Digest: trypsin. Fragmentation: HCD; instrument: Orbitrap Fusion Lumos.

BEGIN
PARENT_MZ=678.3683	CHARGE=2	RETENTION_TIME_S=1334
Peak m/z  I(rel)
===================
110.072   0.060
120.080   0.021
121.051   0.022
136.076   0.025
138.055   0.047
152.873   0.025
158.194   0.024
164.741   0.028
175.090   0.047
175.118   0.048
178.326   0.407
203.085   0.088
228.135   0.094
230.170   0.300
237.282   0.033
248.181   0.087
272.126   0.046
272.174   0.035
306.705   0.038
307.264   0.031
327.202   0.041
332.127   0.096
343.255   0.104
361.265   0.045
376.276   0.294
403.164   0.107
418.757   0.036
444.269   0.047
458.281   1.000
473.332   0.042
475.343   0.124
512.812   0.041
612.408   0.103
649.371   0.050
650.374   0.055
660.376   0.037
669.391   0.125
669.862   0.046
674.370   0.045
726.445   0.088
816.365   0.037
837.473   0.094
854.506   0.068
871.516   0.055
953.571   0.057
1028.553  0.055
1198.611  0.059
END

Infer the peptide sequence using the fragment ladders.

The precursor, m/z 678.3683 with charge state 2+, has neutral mass 1354.722 Da.

Reading from the C-terminal end, the y series starts at water plus a proton (19.018):
y1 376.276: +357.258 = K(+229.16)
y2 475.343: +99.067 = V
y3 612.408: +137.065 = H
y4 726.445: +114.037 = N
y5 854.506: +128.061 = Q
y6 953.571: +99.065 = V
The whole peptide (MH+) lies 402.16 above the last y ion, matching an unread stretch

b ions, from the N-terminus, starting at a proton (1.007):
b2 203.085: +202.078 = a mass that would fit A + M, or D + S, or T + T
b3 332.127: +129.042 = E
b4 403.164: +71.037 = A

Reading, N- to C-terminus: <gap 202.078>EAVQNHVK[TMT6plex] (unresolved stretches are given as masses).

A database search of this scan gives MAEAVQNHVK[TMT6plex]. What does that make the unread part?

Gap 202.078 -> MA (202.078)
Total: 1354.723 Da calculated, 1354.722 Da from the precursor.

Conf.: 0.99
Ion assignments:
m/z 110.07: immonium H
m/z 175.09: a2
m/z 203.09: b2
m/z 230.17: whole tag
m/z 272.13: internal-AEA
m/z 332.13: b3
m/z 376.28: y1
m/z 403.16: b4
m/z 475.34: y2
m/z 512.81: y7²⁺
m/z 612.41: y3
m/z 669.86: precursor-NH3²⁺
m/z 726.45: y4
m/z 837.47: y5-NH3
m/z 854.51: y5
m/z 953.57: y6